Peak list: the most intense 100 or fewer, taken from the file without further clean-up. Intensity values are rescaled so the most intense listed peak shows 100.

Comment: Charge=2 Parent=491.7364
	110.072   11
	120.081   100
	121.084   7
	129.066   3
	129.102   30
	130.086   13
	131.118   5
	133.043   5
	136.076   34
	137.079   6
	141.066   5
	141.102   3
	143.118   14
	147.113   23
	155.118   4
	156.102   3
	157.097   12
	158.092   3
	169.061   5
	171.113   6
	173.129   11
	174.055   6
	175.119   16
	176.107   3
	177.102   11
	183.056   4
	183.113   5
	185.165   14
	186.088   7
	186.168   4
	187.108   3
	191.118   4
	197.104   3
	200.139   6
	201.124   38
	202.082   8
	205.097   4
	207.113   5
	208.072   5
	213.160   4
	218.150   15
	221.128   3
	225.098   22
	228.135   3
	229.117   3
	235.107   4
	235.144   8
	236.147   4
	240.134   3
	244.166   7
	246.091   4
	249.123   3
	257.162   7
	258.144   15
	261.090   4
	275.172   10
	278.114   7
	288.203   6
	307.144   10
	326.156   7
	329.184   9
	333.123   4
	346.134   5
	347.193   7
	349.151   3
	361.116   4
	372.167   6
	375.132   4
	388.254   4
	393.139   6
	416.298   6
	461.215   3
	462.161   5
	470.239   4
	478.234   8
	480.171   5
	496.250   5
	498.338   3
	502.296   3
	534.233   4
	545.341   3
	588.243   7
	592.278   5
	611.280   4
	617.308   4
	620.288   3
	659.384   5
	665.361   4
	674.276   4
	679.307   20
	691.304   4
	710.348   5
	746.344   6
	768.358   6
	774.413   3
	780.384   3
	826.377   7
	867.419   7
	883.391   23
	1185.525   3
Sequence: VGFSNMEAK, 0.99
Mods: none; Molecular formula: C42H67N11O14S; Theoretical neutral mass: 981.4590 Da; Mass error: -0.7 ppm; Intensity explained: 41%; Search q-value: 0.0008; Measured neutral mass: 981.458 Da; Order not shown by the fragments: none
Annotated peaks:
imm(F)	120.081
imm(F) isotope	121.084
a2+	129.102
y1-NH3+	130.086
y1+	147.113
b2+	157.097
y2-H2O+	200.139
y2-NH3+	201.124
y2+	218.150
y3-H2O+	329.184
int SNM	333.123
y3+	347.193
int FSN	349.151
int NME	375.132
y4+	478.234
y5+	592.278
y6+	679.307
y7+	826.377
y8+	883.391

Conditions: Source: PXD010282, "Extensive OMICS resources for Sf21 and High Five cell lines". Organisms in this study: Spodoptera frugiperda and Trichoplusia ni. Recorded for this sample: strain: Sf21; material: cells; extract: tryptic peptides, high pH reversed-phase prefractionated; method: MaxQuant Andromeda peak list, HCD FTMS. Protease for the digest: trypsin. Charge deconvolution was applied to those fragments whose charge was readable.